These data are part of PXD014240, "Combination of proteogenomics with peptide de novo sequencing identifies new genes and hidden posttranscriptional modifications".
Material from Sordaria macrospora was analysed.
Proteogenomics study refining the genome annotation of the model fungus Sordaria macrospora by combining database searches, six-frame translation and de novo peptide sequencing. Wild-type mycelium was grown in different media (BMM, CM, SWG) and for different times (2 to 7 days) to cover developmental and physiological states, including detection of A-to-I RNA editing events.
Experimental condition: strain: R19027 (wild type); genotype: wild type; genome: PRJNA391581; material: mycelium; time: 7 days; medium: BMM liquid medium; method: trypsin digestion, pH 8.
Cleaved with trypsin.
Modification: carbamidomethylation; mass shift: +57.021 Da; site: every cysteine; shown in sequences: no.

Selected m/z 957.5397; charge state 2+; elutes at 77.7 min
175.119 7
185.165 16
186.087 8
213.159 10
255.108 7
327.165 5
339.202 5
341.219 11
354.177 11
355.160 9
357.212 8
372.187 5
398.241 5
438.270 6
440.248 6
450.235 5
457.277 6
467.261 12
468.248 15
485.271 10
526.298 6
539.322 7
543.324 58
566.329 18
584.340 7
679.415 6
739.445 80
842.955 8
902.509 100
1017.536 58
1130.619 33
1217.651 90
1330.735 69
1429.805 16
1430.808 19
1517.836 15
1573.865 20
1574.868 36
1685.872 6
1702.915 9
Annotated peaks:
ion	m/z
y8+	902.509
y11+	1217.651
y7+	739.445
y12+	1330.735
y9+	1017.536
y5+	543.324
y15+ isotope	1574.868
y10+	1130.619
y15+	1573.865
y13+ isotope	1430.808
b6-H2O+	566.329
a2+	185.165
y13+	1429.805
b5-NH3+	468.248
b5-H2O+	467.261
b3+	341.219
b2+	213.159
b5+	485.271
internal-GSVL	357.212
internal-QG	186.087
y16-NH3++	842.955
b6+	584.340
y1+	175.119
y5-NH3+	526.298
a5+	457.277
b7-H2O+	679.415
b4+	398.241
internal-VQGS	372.187
Best hit: LVQGSVLSLDYPVPSAIR
Confidence: confident
Monoisotopic mass: 1913.0622 Da
Backbone bonds with an ion: 12 of 17
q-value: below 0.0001
Protein match: Chitin synthase (SMACR_03109, A0A8S8ZZ70)
Species: Sordaria macrospora